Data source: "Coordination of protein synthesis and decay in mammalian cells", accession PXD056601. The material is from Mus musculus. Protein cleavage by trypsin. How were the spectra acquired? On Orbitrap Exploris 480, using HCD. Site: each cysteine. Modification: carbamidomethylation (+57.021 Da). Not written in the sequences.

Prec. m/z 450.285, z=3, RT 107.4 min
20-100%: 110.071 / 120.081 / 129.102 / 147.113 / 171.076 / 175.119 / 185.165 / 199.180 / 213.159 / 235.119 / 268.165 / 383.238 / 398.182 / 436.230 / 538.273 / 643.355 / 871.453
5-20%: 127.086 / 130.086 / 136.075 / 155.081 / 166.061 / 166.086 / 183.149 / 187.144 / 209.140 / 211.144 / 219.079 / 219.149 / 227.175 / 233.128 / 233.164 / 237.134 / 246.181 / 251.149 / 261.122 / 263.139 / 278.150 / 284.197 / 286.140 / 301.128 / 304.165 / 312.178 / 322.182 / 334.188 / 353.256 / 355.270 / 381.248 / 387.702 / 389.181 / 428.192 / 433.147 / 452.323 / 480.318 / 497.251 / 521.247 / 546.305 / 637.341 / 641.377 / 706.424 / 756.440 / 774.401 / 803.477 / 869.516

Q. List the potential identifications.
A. VLLGPLLPYHVK
Confidence in the match: very strong, 99%
Not ruled out: n/a

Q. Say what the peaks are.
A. 110.071 = H immonium; 129.102 = y(1)-H2O; 130.086 = y(1)-NH3; 136.075 = Y immonium; 147.113 = y(1); 185.165 = a(2); 213.159 = b(2); 246.181 = y(2); 268.165 = LGP internal; 322.182 = y(5)(2+); 381.248 = LLGP internal; 383.238 = y(3); 398.182 = PYH internal; 452.323 = a(5); 480.318 = b(5); 497.251 = PYHV internal; 546.305 = y(4); 643.355 = y(5); 756.440 = y(6); 869.516 = y(7)
Likely co-fragmented peptide: IIGVFVDALPHVPEHR (4+), giving 175.119 = y(1); 227.175 = b(2); 284.197 = b(3); 312.178 = y(2); 538.273 = y(4); 637.341 = y(5); 774.401 = y(6); 871.453 = y(7)